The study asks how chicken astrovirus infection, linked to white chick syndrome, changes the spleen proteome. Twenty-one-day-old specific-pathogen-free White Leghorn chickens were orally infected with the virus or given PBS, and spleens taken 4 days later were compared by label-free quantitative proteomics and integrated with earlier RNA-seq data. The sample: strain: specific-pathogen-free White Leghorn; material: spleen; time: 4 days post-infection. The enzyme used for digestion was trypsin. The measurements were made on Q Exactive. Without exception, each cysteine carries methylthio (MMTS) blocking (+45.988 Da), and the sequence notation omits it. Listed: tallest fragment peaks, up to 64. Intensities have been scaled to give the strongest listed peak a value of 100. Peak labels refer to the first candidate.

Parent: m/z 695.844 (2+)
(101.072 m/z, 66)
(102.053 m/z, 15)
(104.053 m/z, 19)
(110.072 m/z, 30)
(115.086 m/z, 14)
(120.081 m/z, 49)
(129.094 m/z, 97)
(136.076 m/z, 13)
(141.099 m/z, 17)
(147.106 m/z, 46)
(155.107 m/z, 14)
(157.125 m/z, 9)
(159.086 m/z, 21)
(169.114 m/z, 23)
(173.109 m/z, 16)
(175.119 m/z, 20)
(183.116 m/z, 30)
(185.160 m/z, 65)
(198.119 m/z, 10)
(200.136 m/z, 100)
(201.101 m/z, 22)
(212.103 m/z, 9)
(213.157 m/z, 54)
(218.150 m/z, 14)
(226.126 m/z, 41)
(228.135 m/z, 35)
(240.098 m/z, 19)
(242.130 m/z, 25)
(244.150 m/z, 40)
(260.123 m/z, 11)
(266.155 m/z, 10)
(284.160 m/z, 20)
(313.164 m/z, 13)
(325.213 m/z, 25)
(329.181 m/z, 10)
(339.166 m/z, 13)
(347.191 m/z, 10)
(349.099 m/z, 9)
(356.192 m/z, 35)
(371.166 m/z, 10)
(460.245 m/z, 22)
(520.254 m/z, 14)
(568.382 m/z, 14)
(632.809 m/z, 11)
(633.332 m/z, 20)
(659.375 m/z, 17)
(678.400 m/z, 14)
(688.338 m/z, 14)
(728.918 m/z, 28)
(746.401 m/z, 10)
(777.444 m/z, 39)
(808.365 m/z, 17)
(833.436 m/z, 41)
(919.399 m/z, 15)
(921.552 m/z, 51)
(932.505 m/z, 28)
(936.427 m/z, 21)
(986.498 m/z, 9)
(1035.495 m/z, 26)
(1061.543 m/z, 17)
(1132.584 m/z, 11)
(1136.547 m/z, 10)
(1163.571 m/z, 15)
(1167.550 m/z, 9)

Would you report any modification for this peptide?
No, there is none to report.

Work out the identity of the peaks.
{"a2": 200.136, "y2": 218.150, "b2": 228.135, "y3-H2O": 329.181, "b3-NH3": 339.166, "y3": 347.191, "int. QCA": 349.099, "b3": 356.192, "y6": 659.375, "y7": 808.365, "y8-NH3": 919.399, "y8": 936.427, "y9": 1035.495, "y10": 1163.571}

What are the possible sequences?
NLQVQCAQIEAK
Estimated probability: 99%
Alternatives: -
Looks chimeric with: TGTAEVSSILEER (2+, m/z 696.35): y1 175.119, b3 260.123, y6 746.401, y7 833.436, y8 932.505, y9 1061.543, y10 1132.584